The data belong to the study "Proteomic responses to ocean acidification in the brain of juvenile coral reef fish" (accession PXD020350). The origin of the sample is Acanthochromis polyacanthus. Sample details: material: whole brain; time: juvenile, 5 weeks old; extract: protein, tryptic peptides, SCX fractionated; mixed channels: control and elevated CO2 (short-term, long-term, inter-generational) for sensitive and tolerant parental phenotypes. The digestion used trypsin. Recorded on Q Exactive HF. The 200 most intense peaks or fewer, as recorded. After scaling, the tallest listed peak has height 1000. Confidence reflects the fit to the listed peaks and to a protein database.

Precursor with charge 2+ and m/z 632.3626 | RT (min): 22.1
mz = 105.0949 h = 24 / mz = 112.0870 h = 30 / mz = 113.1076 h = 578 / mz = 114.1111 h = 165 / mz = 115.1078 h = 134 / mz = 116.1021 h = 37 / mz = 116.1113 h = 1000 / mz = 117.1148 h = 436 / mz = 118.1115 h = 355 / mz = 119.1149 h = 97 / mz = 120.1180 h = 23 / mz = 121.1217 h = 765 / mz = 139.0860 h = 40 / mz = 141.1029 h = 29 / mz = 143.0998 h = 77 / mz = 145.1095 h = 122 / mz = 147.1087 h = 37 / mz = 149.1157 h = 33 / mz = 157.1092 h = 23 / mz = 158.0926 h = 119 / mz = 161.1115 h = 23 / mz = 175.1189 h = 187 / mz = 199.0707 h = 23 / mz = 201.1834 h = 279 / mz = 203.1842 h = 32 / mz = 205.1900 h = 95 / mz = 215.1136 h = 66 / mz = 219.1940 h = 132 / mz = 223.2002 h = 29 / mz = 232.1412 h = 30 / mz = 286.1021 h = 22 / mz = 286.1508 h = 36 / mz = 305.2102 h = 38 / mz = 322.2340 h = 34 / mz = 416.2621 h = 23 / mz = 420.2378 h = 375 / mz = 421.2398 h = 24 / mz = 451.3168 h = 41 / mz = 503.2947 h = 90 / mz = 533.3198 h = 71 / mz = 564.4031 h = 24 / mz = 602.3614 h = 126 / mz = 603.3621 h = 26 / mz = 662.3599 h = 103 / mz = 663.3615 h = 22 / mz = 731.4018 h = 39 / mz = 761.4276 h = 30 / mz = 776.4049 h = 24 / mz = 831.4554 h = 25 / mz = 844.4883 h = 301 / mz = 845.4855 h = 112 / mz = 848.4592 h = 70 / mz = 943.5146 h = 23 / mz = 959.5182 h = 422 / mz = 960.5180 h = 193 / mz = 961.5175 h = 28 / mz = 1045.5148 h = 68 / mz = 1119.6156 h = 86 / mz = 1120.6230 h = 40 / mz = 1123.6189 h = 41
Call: [iTRAQ8plex]-DLEVSLAGR (0.99)
Modifications: an iTRAQ 8-plex tag on the N-terminus
Molecular formula: C47[13C]7H94N15[15N]O18
Precursor mass error: -2.4 ppm
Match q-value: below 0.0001
Protein: Dehydrogenase/reductase 12-like a (A0A3Q1EZH8)
Protein positions: 33-41
Species: Acanthochromis polyacanthus
Stretches of unproven order: L6-A7
Labelled peaks: immonium R-NH3 (112.09), reporter (113.11), reporter (114.11), reporter (115.11), reporter (116.10), reporter (116.11), reporter (117.11), reporter (118.11), reporter (119.11), reporter (120.12), reporter (121.12), y1-H2O (157.11), y1-NH3 (158.09), y1 (175.12), y2-NH3 (215.11), y2 (232.14), y3-NH3 (286.15), tag ion (305.21), y4 (416.26), b1 (420.24), b1 13C (421.24), y5 (503.29), b2 (533.32), y6 (602.36), y6 13C (603.36), b3 (662.36), b3 13C (663.36), y7 (731.40), b4 (761.43), y8 (844.49), y8 13C (845.49), b5 (848.46)